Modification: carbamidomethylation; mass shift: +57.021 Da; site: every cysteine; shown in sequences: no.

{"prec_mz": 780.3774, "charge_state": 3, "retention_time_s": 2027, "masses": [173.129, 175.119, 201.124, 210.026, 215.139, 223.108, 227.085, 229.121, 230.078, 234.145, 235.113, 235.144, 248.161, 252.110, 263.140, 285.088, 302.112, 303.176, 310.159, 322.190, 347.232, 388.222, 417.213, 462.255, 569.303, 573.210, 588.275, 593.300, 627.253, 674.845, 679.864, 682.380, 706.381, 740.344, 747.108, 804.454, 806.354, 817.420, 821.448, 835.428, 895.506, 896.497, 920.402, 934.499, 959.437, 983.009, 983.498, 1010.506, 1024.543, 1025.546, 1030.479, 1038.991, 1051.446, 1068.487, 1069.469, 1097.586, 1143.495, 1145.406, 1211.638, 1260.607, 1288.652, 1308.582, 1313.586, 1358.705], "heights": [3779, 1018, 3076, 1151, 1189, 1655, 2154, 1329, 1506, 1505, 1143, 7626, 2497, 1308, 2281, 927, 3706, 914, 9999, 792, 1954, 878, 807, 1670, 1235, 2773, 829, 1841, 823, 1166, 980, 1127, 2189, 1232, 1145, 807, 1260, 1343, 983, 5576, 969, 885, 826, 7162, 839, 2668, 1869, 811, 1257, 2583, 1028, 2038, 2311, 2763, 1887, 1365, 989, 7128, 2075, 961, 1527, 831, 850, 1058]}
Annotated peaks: a2 (235.14), y2 (248.16), b2 (263.14), y3 (347.23), y4 (462.26), y5 (593.30), y6 (706.38), b7 (806.35), y7-H2O (817.42), y7 (835.43), b8 (920.40), y8 (934.50), y16-NH3^2+ (1030.48), y16^2+ (1038.99), b9 (1051.45), y9 (1288.65)
Sequences that fit:
1. YVGNKDENMK[Biotin]VELMDVTK: 90%
Formula: C100H163N25O33S3 | Calculated mass: 2338.1007 Da | Error: +4.1 ppm | Intensity explained: 34% | Backbone bonds with an ion: 11 of 17 | Measured neutral mass: 2338.110 Da

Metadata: Cleaved with trypsin. Fragmentation = HCD.